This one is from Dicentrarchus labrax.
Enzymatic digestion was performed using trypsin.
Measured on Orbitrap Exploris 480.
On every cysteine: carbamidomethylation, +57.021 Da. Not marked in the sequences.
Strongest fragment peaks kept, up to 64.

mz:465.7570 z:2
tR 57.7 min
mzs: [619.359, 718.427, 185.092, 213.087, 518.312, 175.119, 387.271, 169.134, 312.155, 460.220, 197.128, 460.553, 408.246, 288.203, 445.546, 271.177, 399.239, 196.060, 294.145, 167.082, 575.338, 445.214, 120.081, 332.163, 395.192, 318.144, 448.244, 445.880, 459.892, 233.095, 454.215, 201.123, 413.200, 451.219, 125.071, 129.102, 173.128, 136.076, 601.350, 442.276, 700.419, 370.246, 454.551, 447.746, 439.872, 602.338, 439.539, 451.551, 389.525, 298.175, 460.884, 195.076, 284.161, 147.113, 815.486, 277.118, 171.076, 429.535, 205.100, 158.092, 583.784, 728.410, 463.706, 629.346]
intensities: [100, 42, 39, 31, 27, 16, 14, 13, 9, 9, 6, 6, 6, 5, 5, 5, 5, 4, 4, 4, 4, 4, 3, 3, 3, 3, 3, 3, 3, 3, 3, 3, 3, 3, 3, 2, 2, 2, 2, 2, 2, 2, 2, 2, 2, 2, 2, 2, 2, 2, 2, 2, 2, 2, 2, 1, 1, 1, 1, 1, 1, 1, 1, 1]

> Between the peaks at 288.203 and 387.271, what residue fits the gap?
The distance between the peaks is 99.068, which fits the residue mass of valine (V), 99.068.

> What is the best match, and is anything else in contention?
DPVTMVLR
Confidence: 99%

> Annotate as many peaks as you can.
y1: 175.119
y2: 288.203
y3: 387.271
y4: 518.312
y5: 619.359
y6: 718.427
y7: 815.486
y7^2: 408.246
b2: 213.087
b3: 312.155
b4: 413.200
y1-NH3: 158.092
y2-NH3: 271.177
y3-NH3: 370.246
y5-H2O: 601.350
y5-NH3: 602.338
y6-H2O: 700.419
y7-H2O^2: 399.239
b2-H2O: 195.076
b3-H2O: 294.145
b4-H2O: 395.192
a2: 185.092
a3: 284.161
int. PV-CO: 169.134
int. VT-CO: 173.128
int. PV: 197.128
int. VT: 201.123
int. TM-CO: 205.100
int. TM: 233.095
int. PVT: 298.175
int. VTM: 332.163

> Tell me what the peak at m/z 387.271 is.
m/z 387.271 corresponds to y3, i.e. the last 3 residues (VLR), charge 1+.

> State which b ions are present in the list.
b2, b3 and b4.